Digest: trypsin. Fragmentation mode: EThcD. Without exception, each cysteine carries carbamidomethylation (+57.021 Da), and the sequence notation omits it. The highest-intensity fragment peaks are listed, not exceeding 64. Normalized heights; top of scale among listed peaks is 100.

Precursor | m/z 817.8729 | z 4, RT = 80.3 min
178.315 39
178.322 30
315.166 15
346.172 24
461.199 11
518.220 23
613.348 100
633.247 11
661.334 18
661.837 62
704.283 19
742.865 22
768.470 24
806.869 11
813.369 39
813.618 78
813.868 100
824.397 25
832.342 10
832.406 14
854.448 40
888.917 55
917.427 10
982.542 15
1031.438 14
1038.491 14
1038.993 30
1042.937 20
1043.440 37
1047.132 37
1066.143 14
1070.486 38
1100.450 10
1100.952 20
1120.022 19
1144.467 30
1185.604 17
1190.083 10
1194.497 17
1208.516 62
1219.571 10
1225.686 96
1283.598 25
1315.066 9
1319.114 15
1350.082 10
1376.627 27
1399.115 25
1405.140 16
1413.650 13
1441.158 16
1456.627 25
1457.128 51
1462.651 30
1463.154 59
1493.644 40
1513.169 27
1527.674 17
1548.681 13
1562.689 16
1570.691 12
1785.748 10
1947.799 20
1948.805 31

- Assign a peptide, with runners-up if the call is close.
  #1 QAEDGDAQAQYELGEYYHDSKNPAVDLNK (99%)

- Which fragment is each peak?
  c3+: 346.172
c4+: 461.199
c5+: 518.220
c6+: 633.247
z12++: 661.334
c7+: 704.283
z13++: 742.865
p-NH3++++: 813.618
p-NH3++++ isotope: 813.868
z14++: 824.397
c8+: 832.342
y14++: 832.406
z8+: 854.448
z15++: 888.917
z16++: 917.427
z9+: 982.542
c10+: 1031.438
z18++: 1038.491
z18++ isotope: 1038.993
c18++: 1043.440
c28+++: 1047.132
c19++: 1100.952
z19++: 1120.022
c20++: 1144.467
z11+H+: 1185.604
c11+: 1194.497
c21++: 1208.516
z21++: 1219.571
z22++: 1283.598
z23++: 1319.114
z24++: 1376.627
c25++: 1399.115
z25++: 1405.140
c26++: 1456.627
c26++ isotope: 1457.128
z26++: 1462.651
z26++ isotope: 1463.154
c14+: 1493.644
c27++: 1513.169
z28++: 1562.689
y28++: 1570.691
c16+: 1785.748
c17-H+: 1947.799
c17+: 1948.805

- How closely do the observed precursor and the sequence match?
  m/z calculated: 817.8721. Resulting error: +1.0 ppm.

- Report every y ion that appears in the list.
  y14 and y28.

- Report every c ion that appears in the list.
  c3, c4, c5, c6, c7, c8, c10, c11, c14, c16, c17, c18, c19, c20, c21, c25, c26, c27 and c28.

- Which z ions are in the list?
  z8, z9, z12, z13, z14, z15, z16, z18, z19, z21, z22, z23, z24, z25, z26 and z28.